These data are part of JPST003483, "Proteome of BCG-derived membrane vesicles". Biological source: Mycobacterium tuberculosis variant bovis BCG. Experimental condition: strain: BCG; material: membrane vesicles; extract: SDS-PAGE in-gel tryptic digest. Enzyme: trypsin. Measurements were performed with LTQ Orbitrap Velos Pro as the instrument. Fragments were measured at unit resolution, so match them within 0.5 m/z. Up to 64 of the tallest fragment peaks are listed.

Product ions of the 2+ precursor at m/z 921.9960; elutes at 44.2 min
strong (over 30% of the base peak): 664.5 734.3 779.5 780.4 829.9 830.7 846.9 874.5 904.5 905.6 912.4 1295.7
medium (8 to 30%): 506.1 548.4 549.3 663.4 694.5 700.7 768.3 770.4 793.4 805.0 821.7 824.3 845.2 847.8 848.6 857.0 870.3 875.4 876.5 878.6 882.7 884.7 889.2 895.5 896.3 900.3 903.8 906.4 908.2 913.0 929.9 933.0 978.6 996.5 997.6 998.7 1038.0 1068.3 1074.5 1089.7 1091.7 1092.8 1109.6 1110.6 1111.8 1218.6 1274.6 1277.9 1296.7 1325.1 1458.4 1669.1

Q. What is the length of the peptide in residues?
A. The peptide is 16 residues long.

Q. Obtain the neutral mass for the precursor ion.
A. The calculation (m/z − 1.00728) × 2 returns 1841.977 Da.

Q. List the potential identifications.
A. ALTPEIEELLADYPLR 99%

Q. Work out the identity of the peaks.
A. 548.4 = y4, 663.4 = y5, 734.3 = y6, 1089.7 = y9, 1218.6 = y10, 779.5 = y13++, 829.9 = y14++, 996.5 = b9, 1109.6 = b10, 1295.7 = b12, 978.6 = b9-H2O, 1091.7 = b10-H2O, 913.0 = precursor-H2O++, 1110.6 = b10 iso1, 1296.7 = b12 iso1

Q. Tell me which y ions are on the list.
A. y4, y5, y6, y9, y10, y13 and y14.

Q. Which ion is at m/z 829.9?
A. Peak m/z 829.9 -> y14++: the last 14 residues (TPEIEELLADYPLR), charge 2+.